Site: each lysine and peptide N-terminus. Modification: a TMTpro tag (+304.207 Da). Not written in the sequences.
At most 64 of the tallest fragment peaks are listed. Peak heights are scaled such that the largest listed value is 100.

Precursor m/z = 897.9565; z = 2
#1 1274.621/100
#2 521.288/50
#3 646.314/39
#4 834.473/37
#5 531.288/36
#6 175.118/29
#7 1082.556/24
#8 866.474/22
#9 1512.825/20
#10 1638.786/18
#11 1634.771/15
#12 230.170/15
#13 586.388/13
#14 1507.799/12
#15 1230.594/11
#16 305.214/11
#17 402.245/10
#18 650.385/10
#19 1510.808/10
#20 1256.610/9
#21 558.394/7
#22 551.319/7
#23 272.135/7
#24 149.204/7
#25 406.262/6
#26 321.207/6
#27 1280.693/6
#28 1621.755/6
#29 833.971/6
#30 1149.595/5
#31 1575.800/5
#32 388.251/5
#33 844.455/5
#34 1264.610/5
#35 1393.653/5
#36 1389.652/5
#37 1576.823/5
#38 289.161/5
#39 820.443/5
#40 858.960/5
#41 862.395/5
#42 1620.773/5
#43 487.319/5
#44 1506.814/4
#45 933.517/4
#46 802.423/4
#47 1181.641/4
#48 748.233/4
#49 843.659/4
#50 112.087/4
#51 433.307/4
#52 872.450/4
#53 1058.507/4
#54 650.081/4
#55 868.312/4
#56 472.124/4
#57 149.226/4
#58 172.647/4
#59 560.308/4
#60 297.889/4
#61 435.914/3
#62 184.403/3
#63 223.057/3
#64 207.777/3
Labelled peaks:
112.087  immonium R-NH3
175.118  y1
272.135  y2-NH3
289.161  y2
305.214  whole tag
402.245  y3
406.262  b1
521.288  b2
531.288  y4
646.314  y5
802.423  b5-H2O
820.443  b5
862.395  y7
933.517  b6
1058.507  y9-H2O
1149.595  b8
1256.610  y11-H2O
1264.610  b9
1274.621  y11
1389.652  y12
1393.653  b10
1620.773  b12
Best hit: TDPTTLTDDEINR (99%)
Modified residues: only the fixed ones; Calculated mass: 1793.8968 Da; Precursor mass error: +0.9 ppm; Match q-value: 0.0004; Source protein: C-1-tetrahydrofolate synthase, cytoplasmic (Mthfd1, Q922D8); Organism: Mus musculus; Precursor neutral mass: 1793.898 Da

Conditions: Species: Mus musculus. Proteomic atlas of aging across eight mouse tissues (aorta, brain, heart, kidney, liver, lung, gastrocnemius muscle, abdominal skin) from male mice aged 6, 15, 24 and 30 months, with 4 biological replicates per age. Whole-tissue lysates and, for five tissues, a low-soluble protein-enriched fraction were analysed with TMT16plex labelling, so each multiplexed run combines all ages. The sample: strain: C57BL/6J; genotype: wild type; mixed in run: ages 6, 15, 24 and 30 months. Protease for the digest: trypsin. Instrument used: Orbitrap Fusion Lumos.